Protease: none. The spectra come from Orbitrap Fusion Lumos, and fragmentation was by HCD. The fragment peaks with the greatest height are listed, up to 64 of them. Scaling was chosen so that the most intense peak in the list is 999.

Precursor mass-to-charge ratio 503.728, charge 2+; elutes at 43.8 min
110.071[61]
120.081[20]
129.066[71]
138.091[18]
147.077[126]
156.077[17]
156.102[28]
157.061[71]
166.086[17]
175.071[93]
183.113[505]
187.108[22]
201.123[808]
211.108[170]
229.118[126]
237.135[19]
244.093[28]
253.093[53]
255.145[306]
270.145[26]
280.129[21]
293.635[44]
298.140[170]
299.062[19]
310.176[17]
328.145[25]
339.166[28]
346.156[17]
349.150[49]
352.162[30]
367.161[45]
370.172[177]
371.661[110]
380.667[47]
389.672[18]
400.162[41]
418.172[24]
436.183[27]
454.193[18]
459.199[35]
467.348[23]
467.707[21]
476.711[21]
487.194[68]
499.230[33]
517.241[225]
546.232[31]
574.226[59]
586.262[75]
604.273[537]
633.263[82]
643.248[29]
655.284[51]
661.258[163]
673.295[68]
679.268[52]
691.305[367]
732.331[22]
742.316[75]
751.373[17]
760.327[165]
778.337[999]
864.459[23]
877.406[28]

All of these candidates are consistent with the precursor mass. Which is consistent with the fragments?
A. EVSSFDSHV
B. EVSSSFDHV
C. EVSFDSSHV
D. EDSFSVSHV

The answer is B, EVSSSFDHV.

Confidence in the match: high
Annotation: y7 = 778.337, a2 = 201.123, y5 = 604.273, y6 = 691.305, y2 = 255.145, y4 = 517.241, y3 = 370.172, b2-H2O = 211.108, b3-H2O = 298.140, y7-H2O = 760.327, b2 = 229.118, internal SS-CO = 147.077, internal SS = 175.071, y5-H2O = 586.262, internal SS-H2O = 157.061, y6-H2O = 673.295, internal SFDH = 487.194, imm. H = 110.071, internal DH = 253.093, y7-H2O++ = 380.667, y5-H2O++ = 293.635, internal FDH = 400.162, y4-H2O = 499.230, y3-H2O = 352.162, y8 = 877.406, b8-H2O++ = 436.183, internal VS = 187.108, imm. F = 120.081, y2-H2O = 237.135, y7++ = 389.672, y6++ = 346.156